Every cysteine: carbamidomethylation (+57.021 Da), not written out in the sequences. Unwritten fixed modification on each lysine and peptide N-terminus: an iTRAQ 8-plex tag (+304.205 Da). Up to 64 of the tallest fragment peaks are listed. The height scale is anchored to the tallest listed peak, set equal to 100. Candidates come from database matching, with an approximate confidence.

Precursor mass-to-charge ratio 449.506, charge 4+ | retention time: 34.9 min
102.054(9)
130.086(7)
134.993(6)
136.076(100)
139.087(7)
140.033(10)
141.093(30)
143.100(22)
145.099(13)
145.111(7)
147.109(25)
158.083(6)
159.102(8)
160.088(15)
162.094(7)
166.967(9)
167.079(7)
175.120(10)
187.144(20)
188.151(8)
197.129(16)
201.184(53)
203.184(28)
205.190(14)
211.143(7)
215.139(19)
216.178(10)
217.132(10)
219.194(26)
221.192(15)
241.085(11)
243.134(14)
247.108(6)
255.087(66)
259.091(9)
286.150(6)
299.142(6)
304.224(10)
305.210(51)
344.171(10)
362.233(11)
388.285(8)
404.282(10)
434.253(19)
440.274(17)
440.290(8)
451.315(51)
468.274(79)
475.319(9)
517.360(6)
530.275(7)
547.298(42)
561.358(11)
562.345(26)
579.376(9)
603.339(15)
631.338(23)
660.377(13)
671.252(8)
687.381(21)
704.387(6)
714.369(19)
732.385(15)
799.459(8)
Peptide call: YYTLEEIQK, probability 99%
Formula: C69[13C]14H131N17[15N]2O24
Intensity explained: 35%
Cleavages seen: 5 of 8
Protein: Cytochrome b5 (Cyb5a, P56395)
Location: 11-19
Organism: Mus musculus
Neutral mass: 1793.995 Da
Order not shown by the fragments: L4-I7
Peak annotations: immonium E = 102.05, immonium Y = 136.08, cleaved tag = 305.21, y1 = 451.32, b1 = 468.27, y2-17 = 562.35, y2 = 579.38, a2 = 603.34, b2 = 631.34, a3 = 704.39, b3-18 = 714.37, b3 = 732.39

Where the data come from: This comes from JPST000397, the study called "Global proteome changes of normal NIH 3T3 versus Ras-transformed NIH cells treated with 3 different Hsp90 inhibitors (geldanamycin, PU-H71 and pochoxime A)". The sample under study is from Mus musculus. Sample conditions: material: cultured fibroblast cells; time: 24 h treatment; medium: DMEM with 10% fetal bovine serum; mixed in run: normal NIH-3T3 and Ras-transformed NIH-3T3 cells treated with vehicle (DMSO), geldanamycin, PU-H71 or pochoxime A. Cleaved with trypsin. The spectra were recorded on TripleTOF 5600.